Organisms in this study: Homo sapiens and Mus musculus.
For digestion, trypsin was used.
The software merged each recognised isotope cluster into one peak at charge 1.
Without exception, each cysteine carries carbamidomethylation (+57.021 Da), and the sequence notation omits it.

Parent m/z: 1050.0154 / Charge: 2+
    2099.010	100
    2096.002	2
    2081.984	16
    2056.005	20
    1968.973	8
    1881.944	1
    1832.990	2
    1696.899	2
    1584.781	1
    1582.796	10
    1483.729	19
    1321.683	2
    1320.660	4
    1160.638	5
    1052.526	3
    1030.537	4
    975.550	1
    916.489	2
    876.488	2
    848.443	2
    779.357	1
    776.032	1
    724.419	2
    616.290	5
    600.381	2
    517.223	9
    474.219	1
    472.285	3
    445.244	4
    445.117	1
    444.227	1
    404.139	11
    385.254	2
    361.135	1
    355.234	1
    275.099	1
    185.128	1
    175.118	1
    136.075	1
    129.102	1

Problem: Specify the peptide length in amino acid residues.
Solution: 18 amino acid residues.

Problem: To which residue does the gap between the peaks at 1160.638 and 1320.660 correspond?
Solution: Observed 160.022, residue mass 160.031, matched to cysteine (C) with carbamidomethylation.

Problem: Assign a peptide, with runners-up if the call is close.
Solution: [Carbamyl]-SSGEIVYCGQVFEKSPLR, 0.90

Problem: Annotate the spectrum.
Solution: 2099.010: precursor; 1483.729: y12; 404.139: b4; 1582.796: y13; 517.223: b5; 1968.973: y17; 616.290: b6; 1160.638: y10; 1320.660: y11; 472.285: y4; 876.488: y7; 385.254: y3; 600.381: y5; 848.443: y14++; 175.118: y1; 975.550: y8; 1881.944: y16; 779.357: b7; 275.099: b3; 136.075: Y immonium

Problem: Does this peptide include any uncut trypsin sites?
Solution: 1; cleavage was missed after K14.